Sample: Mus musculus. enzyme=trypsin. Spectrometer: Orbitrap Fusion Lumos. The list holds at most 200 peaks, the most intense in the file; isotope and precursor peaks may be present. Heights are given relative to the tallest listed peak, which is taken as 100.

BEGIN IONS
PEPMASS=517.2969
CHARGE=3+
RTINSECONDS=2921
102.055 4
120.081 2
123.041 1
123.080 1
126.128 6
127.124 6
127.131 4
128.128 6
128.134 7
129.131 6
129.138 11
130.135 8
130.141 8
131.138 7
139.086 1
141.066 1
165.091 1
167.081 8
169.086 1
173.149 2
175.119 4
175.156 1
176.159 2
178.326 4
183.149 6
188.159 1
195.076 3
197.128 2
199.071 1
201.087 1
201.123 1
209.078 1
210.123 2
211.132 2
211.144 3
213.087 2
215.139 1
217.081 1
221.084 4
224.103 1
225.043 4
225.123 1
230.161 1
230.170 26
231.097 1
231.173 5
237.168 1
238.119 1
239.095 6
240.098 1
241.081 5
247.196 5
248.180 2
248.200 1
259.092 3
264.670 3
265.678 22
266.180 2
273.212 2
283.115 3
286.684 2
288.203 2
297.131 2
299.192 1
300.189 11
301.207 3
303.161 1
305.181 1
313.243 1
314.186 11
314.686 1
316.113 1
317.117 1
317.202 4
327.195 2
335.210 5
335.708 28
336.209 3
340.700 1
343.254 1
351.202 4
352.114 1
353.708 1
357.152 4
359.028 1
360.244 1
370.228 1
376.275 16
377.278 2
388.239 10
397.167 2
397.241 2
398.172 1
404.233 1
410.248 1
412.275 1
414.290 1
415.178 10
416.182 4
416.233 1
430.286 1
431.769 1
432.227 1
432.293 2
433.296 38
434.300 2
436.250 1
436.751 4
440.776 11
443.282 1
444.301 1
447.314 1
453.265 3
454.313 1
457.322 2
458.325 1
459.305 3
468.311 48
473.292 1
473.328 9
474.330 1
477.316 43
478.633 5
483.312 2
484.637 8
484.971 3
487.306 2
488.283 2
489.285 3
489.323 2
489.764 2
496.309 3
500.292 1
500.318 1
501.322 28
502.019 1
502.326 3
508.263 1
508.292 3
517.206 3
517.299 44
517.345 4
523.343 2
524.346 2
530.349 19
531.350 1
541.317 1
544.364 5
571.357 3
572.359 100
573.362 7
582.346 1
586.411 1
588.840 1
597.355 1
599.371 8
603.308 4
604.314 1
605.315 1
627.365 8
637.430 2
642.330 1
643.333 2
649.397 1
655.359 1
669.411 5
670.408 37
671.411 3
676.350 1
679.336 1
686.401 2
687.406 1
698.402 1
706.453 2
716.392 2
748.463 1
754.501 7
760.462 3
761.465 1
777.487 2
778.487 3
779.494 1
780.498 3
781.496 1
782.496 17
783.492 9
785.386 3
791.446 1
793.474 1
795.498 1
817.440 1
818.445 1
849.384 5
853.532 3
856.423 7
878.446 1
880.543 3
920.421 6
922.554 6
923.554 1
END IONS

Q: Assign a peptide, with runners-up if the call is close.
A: (tmt)-ASLAPLAS(ph)PGK(tmt), 99%

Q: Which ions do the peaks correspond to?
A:
m/z 376.275: y(1)+
m/z 433.296: y(2)+
m/z 530.349: y(3)+
m/z 265.678: y(3)++
m/z 489.764: y(7)++
m/z 301.207: b(1)+
m/z 388.239: b(2)+
m/z 501.322: b(3)+
m/z 572.359: b(4)+
m/z 669.411: b(5)+
m/z 782.496: b(6)+
m/z 853.532: b(7)+
m/z 599.371: y(4)-H3PO4+
m/z 679.336: y(4)-H2O+
m/z 300.189: y(4)-H3PO4++
m/z 670.408: y(5)-H3PO4+
m/z 335.708: y(5)-H3PO4++
m/z 432.227: y(6)-H2O++
m/z 880.543: y(7)-H3PO4+
m/z 440.776: y(7)-H3PO4++
m/z 370.228: b(2)-H2O+
m/z 483.312: b(3)-H2O+
m/z 922.554: b(8)-H3PO4+
m/z 273.212: a(1)+
m/z 360.244: a(2)+
m/z 473.328: a(3)+
m/z 544.364: a(4)+
m/z 754.501: a(6)+
m/z 484.637: precursor-H3PO4+++
m/z 517.299: precursor+++
m/z 183.149: PL-CO internal
m/z 201.123: SL internal
m/z 211.144: PL internal
m/z 230.170: whole tag
m/z 126.128: reporter ion
m/z 127.124: reporter ion
m/z 127.131: reporter ion
m/z 128.128: reporter ion
m/z 128.134: reporter ion
m/z 129.131: reporter ion
m/z 129.138: reporter ion
m/z 130.135: reporter ion
m/z 130.141: reporter ion
m/z 131.138: reporter ion
m/z 231.173: whole tag isotope
m/z 266.180: y(3)++ isotope
m/z 336.209: y(5)-H3PO4++ isotope
m/z 377.278: y(1)+ isotope
m/z 434.300: y(2)+ isotope
m/z 474.330: a(3)+ isotope
m/z 484.971: precursor-H3PO4+++ isotope
m/z 502.326: b(3)+ isotope
m/z 531.350: y(3)+ isotope
m/z 573.362: b(4)+ isotope
m/z 671.411: y(5)-H3PO4+ isotope
m/z 783.492: b(6)+ isotope
m/z 923.554: b(8)-H3PO4+ isotope

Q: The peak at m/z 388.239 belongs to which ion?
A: The peak at m/z 388.239 comes from b(2)+, that is, the first 2 residues (AS), charge 1+.

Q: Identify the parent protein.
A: Rab11 family-interacting protein 5 (Rab11fip5, Q6ZQ33), residues 654 to 664.

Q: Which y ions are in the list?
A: y1, y2, y3 and y7.

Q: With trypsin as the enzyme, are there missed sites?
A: No.